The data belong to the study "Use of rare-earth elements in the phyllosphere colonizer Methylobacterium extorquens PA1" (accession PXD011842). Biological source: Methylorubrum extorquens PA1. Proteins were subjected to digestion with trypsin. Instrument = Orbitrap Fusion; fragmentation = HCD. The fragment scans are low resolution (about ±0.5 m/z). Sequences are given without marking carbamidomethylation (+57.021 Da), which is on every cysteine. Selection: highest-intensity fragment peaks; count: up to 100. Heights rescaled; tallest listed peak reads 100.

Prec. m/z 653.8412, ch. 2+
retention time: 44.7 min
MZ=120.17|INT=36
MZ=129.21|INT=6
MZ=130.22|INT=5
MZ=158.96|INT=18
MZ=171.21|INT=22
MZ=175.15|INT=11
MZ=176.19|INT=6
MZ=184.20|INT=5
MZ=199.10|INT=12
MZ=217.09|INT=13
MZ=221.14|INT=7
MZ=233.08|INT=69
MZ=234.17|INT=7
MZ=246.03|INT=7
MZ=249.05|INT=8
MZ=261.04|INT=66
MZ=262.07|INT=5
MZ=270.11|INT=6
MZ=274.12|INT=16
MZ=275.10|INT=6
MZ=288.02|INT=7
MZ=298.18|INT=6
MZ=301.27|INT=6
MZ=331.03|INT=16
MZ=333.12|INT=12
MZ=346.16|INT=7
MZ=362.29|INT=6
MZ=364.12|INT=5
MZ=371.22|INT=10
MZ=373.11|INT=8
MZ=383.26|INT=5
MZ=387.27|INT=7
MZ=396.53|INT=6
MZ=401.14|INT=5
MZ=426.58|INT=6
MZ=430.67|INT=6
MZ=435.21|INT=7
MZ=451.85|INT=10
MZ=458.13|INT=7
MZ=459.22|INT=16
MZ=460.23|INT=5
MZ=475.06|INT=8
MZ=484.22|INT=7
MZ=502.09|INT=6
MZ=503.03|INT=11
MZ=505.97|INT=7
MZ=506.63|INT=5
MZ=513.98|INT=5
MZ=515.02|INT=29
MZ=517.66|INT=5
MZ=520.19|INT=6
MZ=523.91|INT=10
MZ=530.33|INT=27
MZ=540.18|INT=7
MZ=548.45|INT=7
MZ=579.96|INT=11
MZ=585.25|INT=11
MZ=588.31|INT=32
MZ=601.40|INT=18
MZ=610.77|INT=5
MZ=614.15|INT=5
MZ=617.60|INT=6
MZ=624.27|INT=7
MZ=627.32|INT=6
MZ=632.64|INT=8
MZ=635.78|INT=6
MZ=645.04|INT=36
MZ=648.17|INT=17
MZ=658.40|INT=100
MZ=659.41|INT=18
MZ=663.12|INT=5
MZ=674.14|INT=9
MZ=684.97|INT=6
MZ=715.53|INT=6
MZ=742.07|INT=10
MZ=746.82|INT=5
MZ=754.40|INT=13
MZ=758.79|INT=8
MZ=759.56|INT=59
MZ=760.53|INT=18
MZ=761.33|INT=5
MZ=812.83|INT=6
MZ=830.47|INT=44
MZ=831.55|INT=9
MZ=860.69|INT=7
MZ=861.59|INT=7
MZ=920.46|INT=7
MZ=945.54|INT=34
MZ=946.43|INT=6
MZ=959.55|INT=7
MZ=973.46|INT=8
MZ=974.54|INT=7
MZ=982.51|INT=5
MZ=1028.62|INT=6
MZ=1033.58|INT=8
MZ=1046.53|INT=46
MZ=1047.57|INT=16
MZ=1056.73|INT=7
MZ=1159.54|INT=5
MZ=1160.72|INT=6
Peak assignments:
658.40 → y7
233.08 → a2
261.04 → b2
759.56 → y8
1046.53 → y11
830.47 → y9
120.17 → F immonium
645.04 → prec-H2O 2+
945.54 → y10
588.31 → y12-H2O 2+
515.02 → y11-H2O 2+
530.33 → y5 or b5-H2O
601.40 → y6
760.53 → y8 13C
659.41 → y7 13C
1047.57 → y11 13C
459.22 → y4 or b4-H2O
331.03 → y3
274.12 → y2
175.15 → y1
523.91 → y11 2+
371.22 → y8-H2O 2+
831.55 → y9 13C
1033.58 → b11
959.55 → b10-NH3
548.45 → b5
1028.62 → y11-H2O
946.43 → y10 13C
362.29 → b3
Proposed sequence: LFTDATGAAQGVR
Reliability: 0.99
Runners-up: none close
Modifications: none
Elemental formula: C56H91N17O19
Calculated monoisotopic mass: 1305.6677 Da
Error: +0.1 ppm
Bonds covered: 9 of 12
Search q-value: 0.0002